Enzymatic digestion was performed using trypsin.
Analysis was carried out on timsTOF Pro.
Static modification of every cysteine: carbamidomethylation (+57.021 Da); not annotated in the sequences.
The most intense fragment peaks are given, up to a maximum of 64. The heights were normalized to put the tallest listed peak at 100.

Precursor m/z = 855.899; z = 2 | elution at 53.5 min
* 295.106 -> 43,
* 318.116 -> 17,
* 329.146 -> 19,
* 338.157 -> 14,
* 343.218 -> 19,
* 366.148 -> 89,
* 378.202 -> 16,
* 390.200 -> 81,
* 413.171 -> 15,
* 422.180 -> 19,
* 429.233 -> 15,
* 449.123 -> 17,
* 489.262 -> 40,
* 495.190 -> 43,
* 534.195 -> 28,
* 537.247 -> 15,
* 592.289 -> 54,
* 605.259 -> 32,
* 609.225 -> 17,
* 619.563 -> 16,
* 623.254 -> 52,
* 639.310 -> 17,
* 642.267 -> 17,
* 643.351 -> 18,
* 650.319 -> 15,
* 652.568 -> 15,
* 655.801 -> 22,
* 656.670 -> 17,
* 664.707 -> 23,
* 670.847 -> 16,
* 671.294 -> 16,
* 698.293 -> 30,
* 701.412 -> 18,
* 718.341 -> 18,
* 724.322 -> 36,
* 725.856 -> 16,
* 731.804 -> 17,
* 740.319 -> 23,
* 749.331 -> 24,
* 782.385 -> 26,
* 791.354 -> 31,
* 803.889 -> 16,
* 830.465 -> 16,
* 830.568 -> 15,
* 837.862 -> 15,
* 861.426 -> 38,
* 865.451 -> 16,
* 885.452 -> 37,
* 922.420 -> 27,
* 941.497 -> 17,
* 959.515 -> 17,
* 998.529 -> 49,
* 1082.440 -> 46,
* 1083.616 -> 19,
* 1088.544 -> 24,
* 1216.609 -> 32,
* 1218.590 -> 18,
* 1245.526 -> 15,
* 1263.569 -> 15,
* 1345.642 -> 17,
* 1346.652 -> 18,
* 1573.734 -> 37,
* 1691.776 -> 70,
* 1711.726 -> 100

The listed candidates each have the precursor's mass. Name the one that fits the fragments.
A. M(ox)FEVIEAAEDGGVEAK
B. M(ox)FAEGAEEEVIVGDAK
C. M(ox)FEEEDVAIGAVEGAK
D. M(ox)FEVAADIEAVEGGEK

Answer: B (M(ox)FAEGAEEEVIVGDAK). Number of matched b and y ions: 2 for A, 13 for B, 2 for C and 3 for D.

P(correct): 99%
Labelled peaks:
  295.106 b2
  329.146 int AEGA
  338.157 a3
  366.148 b3
  390.200 y4
  489.262 y5
  495.190 b4
  534.195 b5-18
  623.254 b6
  701.412 y7
  782.385 y15^2+
  830.465 y8
  941.497 y9-18
  959.515 y9
  1088.544 y10
  1216.609 y12
  1345.642 y13
  1346.652 y13 13C
Further peaks fit a co-eluting peptide: TYLSYCQAMAVSCR (2+, m/z 855.38): b3 378.202, y3 422.180, y5 592.289, y8 922.420, y10 1245.526